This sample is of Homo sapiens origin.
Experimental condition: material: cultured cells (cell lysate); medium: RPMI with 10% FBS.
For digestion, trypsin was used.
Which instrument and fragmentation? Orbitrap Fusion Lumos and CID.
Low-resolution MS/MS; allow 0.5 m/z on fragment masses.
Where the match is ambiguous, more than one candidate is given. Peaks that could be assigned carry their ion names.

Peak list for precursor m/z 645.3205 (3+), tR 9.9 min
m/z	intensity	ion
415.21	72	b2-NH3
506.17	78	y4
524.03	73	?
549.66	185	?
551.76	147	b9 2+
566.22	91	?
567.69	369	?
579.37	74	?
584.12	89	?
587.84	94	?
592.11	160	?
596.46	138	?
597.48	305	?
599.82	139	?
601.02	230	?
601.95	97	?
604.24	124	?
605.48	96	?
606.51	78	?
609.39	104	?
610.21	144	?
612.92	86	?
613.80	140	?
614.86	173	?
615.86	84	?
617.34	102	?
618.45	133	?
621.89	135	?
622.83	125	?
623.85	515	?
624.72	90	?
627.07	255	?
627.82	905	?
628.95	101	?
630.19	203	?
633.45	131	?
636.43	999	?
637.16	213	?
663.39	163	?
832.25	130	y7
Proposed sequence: (+229.16)-TTGPPSGQM(+15.99)PDNPPHR 0.60